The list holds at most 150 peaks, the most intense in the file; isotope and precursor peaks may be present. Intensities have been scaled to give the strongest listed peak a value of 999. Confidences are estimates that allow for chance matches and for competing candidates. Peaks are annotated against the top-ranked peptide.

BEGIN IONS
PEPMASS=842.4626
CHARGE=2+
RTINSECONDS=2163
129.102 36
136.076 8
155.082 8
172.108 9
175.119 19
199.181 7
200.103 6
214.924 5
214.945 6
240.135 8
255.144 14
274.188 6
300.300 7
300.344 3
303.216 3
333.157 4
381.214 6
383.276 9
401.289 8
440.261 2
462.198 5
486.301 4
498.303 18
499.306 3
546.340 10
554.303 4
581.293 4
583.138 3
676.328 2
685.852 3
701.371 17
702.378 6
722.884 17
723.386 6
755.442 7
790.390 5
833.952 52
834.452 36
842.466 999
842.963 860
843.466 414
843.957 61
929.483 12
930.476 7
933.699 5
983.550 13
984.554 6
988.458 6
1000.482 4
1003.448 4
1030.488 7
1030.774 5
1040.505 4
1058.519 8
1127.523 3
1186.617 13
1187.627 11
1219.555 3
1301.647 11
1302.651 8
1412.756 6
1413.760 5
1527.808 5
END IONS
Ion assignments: 175.119: y1 | 440.261: y4 | 554.303: y6 | 701.371: y7 | 929.483: y9 | 1058.519: y10 | 1186.617: y11 | 1301.647: y12 | 383.276: b3 | 498.303: b4 | 755.442: b6 | 983.550: b8 | 1412.756: b13 | 255.144: y2-NH3 | 1040.505: y10-H2O | 199.181: a2 | 833.952: p-NH3^2 | 842.466: p^2 | 155.082: internal-GP | 499.306: b4 isotope | 702.378: y7 isotope | 834.452: p-NH3^2 isotope | 842.963: p^2 isotope | 843.466: p^2 2nd isotope | 984.554: b8 isotope | 1187.627: y11 isotope | 1302.651: y12 isotope | 1413.760: b13 isotope
Best candidate: LIRDKEVEFGGPAPR
Estimated confidence: 0.99
Error: +0.1 ppm
Explained intensity: 90%
Cleavages seen: 9 of 14
Taxon: Mus musculus
Precursor neutral mass: 1682.911 Da
Order taken from the database: L1-R3, V7-E8, P12-A13

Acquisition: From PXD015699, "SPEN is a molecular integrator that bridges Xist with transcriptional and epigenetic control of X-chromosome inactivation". Sample source (organism): Mus musculus. Recorded for this sample: material: nuclear extract; extract: GFP-trap immunoprecipitate. Digestion: trypsin. For these measurements the instrument was Q Exactive HF-X and fragmentation was done by HCD.